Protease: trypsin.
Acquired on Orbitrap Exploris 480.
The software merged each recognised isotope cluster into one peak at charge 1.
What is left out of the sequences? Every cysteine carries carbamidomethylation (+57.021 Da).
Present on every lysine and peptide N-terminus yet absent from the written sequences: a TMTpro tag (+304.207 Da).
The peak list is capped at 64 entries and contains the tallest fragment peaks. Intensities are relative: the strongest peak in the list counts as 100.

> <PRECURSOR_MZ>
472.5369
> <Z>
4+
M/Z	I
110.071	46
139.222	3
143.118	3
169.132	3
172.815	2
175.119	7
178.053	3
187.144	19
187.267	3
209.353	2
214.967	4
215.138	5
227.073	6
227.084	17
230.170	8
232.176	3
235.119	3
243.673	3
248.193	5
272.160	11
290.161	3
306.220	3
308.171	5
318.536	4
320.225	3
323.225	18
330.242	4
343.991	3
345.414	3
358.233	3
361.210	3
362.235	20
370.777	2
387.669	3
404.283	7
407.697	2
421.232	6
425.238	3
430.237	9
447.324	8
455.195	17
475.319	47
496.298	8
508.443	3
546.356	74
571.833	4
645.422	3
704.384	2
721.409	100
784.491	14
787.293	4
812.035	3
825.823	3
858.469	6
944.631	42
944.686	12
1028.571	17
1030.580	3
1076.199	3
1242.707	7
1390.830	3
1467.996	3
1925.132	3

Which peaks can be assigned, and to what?
y1+ +R (175.12); y4+ +HLA (496.30); y6+ +PQ (721.41); y6++ (361.21); y7+ +H (858.47); y9+ +GL (1028.57); y11+ +TI (1242.71); b1+ +G (362.24); b2+ +L (475.32); b3+ +A (546.36); b4+ +V (645.42); y6-NH3+ (704.38); a2+ (447.32); int. TI-CO (187.14); int. TI (215.14); int. HP (235.12); int. AVT (272.16); int. GLH (308.17); immonium H (110.07)

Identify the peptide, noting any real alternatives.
{"GLAVTIGLHPQHLAR": "99%"}